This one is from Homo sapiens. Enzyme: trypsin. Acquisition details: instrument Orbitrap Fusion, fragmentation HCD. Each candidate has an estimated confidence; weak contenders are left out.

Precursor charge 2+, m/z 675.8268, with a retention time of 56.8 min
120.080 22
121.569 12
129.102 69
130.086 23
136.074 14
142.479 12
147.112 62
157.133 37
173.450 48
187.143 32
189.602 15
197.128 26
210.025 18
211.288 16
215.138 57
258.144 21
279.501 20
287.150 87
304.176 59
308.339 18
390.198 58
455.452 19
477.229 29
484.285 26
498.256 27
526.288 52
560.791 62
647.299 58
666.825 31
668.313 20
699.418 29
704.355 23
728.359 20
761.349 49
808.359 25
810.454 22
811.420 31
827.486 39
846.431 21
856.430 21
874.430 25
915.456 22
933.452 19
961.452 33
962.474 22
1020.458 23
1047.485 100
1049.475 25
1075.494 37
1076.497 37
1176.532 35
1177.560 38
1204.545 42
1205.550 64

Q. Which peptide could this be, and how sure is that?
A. FRPMDNLSGGEK (99%)

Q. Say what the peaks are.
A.
* 120.080 = immonium F
* 129.102 = y1-H2O
* 130.086 = y1-NH3
* 147.112 = y1
* 258.144 = y2-H2O
* 287.150 = b2-NH3
* 304.176 = b2
* 390.198 = y4
* 477.229 = y5
* 647.299 = b5
* 666.825 = precursor-H2O 2+
* 704.355 = y7
* 846.431 = a7
* 874.430 = b7
* 961.452 = b8
* 1047.485 = y10
* 1075.494 = b10
* 1076.497 = b10 isotope
* 1204.545 = b11